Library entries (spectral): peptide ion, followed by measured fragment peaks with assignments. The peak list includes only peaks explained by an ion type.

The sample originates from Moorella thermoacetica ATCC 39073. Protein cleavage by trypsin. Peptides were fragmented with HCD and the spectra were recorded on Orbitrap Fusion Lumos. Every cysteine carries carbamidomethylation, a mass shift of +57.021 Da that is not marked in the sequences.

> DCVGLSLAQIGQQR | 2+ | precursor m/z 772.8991
m=175.119;h=33 "y1"
m=201.124;h=12 "int. LS"
m=248.070;h=9 "a2"
m=258.146;h=8 "int. GLS"
m=276.065;h=65 "b2"
m=303.178;h=8 "y2"
m=375.136;h=9 "b3"
m=432.153;h=24 "b4"
m=488.258;h=55 "y4"
m=601.343;h=29 "y5"
m=712.373;h=10 "y6-NH3"
m=729.399;h=35 "y6"
m=800.437;h=79 "y7"
m=913.523;h=45 "y8"
m=1000.555;h=100 "y9"
m=1113.644;h=17 "y10"
m=1153.638;h=8 "y11-NH3"
m=1170.659;h=77 "y11"
m=1269.731;h=15 "y12"
Confidence in the match: 0.99

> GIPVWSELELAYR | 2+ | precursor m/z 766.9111
m=136.076;h=5 "Y immonium"
m=143.118;h=10 "a2"
m=159.092;h=14 "W immonium"
m=169.134;h=57 "int. PV-CO"
m=175.119;h=7 "y1"
m=197.129;h=33 "int. PV"
m=268.166;h=6 "b3"
m=310.213;h=2 "int. IPV"
m=338.183;h=6 "y2"
m=383.209;h=7 "int. PVW"
m=409.220;h=6 "y3"
m=470.241;h=4 "int. PVWS"
m=522.305;h=11 "y4"
m=599.284;h=3 "int. PVWSE"
m=651.348;h=12 "y5"
m=681.858;h=10 "y11++"
m=764.433;h=19 "y6"
m=893.474;h=18 "y7"
m=962.500;h=3 "y8-H2O"
m=980.507;h=59 "y8"
m=1148.577;h=5 "y9-H2O"
m=1166.586;h=100 "y9"
m=1265.655;h=17 "y10"
m=1362.707;h=16 "y11"
Confidence in the match: 0.99